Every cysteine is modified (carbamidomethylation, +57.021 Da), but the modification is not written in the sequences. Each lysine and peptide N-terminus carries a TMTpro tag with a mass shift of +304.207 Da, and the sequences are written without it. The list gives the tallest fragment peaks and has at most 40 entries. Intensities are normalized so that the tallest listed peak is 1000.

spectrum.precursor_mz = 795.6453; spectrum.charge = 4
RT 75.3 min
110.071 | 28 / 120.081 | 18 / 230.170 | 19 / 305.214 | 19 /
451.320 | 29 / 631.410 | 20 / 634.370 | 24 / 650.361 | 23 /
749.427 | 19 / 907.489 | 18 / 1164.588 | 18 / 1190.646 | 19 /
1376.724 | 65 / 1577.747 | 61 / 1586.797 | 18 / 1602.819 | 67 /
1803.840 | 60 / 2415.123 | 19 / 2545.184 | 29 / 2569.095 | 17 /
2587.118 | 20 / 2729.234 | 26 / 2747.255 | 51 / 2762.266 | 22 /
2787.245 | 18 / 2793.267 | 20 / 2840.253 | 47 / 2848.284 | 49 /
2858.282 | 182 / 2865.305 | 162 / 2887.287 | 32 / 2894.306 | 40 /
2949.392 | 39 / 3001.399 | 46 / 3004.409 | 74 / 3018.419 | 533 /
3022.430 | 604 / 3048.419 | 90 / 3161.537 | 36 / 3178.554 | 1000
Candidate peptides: {"LSECLQEVYEPEWPGRDEANK plus a sodium ion in place of a proton (+21.982 Da), site not determined": 0.40, "anything else": 0.60}
Assigned peaks:
305.21: whole tag
451.32: y1
634.37: b3
907.49: b5
1190.65: y8
1376.72: y9
1577.75: b10
1602.82: y11
1803.84: b12
2415.12: b17
2729.23: b20
2762.27: y20

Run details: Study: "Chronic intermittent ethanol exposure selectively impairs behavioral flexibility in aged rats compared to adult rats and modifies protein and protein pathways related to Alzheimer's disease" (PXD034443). Sample origin: Rattus norvegicus. Sample details: material: hippocampus; time: aged (70 weeks old at start); tmt mix: ethanol gavage and water gavage rats; fraction: 17. enzyme=trypsin. Which instrument? Q Exactive HF.